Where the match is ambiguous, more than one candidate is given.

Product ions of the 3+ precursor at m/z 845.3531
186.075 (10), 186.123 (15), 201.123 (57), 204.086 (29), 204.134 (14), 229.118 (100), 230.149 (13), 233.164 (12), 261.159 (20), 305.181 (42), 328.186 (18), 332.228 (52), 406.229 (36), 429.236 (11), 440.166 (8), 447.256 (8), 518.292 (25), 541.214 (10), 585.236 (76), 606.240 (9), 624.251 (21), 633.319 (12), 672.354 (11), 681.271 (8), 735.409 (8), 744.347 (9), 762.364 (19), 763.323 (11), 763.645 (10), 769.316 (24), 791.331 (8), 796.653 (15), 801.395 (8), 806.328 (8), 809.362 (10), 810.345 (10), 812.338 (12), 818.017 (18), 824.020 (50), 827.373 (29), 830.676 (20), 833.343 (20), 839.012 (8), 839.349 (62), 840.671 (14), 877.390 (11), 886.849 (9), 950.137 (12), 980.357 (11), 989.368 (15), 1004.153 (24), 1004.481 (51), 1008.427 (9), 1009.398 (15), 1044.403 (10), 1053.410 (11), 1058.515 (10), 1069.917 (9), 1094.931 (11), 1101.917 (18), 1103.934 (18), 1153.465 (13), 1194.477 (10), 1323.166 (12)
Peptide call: VEVTKDEGQAEATNM[+15.9949]DEDADGKK with a calcium ion in place of two protons (+37.947 Da) (unlocalised)
P(correct): 90%
Competing matches: none in contention
Measured neutral mass: 2533.037 Da
Fragment matches:
332.228	y3+
447.256	y4+
518.292	y5+
633.319	y6+
762.364	y7+
877.390	y8+
989.368	y18++
1053.410	y19++
1103.934	y20++
1153.465	y21++
769.316	y21+++
229.118	b2+
328.186	b3+
429.236	b4+
672.354	b6+
801.395	b7+
886.849	b16++
1044.403	b19++
1101.917	b20++
1194.477	b22++
744.347	y7-H2O+
980.357	y18-H2O++
1094.931	y20-H2O++
201.123	a2+
824.020	parent-CH4SO+++
839.349	parent-H2O+++
186.123	GK internal
230.149	TK internal

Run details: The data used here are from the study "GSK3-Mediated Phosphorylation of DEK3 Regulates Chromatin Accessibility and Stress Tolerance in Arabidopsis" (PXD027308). Sample: Arabidopsis thaliana. Recorded for this sample: material: seedling nuclei; time: 10 days old; genotype: DEK3-GFP wild type; treatment: GFP immunoprecipitation; extract: anti-GFP pull-down of cross-linked nuclear extract. Proteins were subjected to digestion with trypsin. Fragmentation: HCD; instrument: Q Exactive.